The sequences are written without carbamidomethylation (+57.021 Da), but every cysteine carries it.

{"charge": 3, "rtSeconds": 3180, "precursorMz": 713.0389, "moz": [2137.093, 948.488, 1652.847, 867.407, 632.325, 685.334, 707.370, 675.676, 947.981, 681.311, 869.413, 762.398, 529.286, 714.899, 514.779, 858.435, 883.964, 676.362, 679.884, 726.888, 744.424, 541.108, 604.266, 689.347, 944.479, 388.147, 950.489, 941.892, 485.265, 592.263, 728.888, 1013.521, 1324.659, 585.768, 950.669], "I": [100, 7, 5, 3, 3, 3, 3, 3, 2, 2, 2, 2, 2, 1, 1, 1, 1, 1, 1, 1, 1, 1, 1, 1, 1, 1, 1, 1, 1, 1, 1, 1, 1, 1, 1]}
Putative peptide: LEELEAKKDTLSVEEFEK
Probability correct: 0.90
Formula: C94H153N21O35 | Theoretical neutral mass: 2136.0838 Da | Explained intensity: 79% | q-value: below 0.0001 | Taxon: Flavobacterium johnsoniae | Order taken from the database: L1-E2, E3-L4, K8-L11, S12-V13, E14-K18
Annotated peaks: 681.311 = y5 | 867.407 = y7 | 1324.659 = y11 | 726.888 = y12++ | 762.398 = y13++ | 1652.847 = y14 | 947.981 = y16++ | 632.325 = y16+++ | 485.265 = b4 | 685.334 = b6 | 728.888 = b13++ | 707.370 = prec-NH3+++ | 2137.093 = prec

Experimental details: Species: Flavobacterium johnsoniae. Recorded for this sample: medium: CYE medium. The protease here was trypsin. Acquisition was done on timsTOF Pro.